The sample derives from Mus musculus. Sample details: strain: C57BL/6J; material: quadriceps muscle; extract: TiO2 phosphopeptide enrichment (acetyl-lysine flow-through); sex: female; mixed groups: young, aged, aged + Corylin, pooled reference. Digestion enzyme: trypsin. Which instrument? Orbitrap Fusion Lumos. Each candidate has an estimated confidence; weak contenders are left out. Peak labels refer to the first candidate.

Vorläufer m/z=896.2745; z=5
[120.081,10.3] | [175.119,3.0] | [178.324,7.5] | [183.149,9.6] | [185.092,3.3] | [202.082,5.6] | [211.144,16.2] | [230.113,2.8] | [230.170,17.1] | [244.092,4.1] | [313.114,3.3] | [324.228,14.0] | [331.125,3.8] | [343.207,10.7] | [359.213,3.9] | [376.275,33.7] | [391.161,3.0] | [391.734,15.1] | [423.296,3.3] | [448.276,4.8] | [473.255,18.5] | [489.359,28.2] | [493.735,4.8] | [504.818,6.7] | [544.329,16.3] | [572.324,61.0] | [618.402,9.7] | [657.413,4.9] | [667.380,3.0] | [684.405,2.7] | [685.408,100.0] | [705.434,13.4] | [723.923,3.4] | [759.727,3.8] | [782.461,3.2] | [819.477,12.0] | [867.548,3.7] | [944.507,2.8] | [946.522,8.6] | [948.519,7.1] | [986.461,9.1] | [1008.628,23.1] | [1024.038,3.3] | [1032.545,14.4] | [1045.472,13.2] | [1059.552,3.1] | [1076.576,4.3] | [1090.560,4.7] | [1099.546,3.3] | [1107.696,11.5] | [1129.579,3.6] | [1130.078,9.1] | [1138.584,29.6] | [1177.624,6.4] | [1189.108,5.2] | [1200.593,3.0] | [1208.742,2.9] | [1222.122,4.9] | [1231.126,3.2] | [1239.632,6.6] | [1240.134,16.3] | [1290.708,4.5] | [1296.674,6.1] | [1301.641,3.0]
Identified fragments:
376.275	y1
489.359	y2
618.402	y3
705.434	y4
819.477	y5
948.519	y6
1076.576	y7
1177.624	y8
1290.708	y9
946.522	y12++
1032.545	y14++
1138.584	y16++
1189.108	y17++
1239.632	y18++
359.213	b1
473.255	b2
572.324	b3
685.408	b4
782.461	b5
1008.628	b7
1107.696	b8
1208.742	b9
1059.552	y7-NH3
1024.038	y14-NH3++
1129.579	y16-H2O++
1130.078	y16-NH3++
1231.126	y18-NH3++
544.329	a3
657.413	a4
183.149	internal IP-CO
202.082	internal SN
211.144	internal IP
230.113	internal TQ
244.092	internal DQ
313.114	internal SDQ-H2O
324.228	internal IPL
331.125	internal SDQ
391.161	internal DQF
423.296	internal VIPL
120.081	imm. F
230.170	cleaved tag
1240.134	y18++ iso1
Suggested sequence: (tmt)-ENVIPLLVTSNSDQFLTTPDGDEK(tmt)DITQENSELK(tmt)
P(correct): 99%
Close rivals: -
Modifications: a TMT 6/10/11-plex tag on the N-terminus, a TMT 6/10/11-plex tag on K24 and a TMT 6/10/11-plex tag on K34
Elemental formula: C186[13C]12H321N44[15N]3O69
Error: -0.1 ppm
Matched intensity: 82%
Bond coverage: 22 of 33
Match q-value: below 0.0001
Species: Mus musculus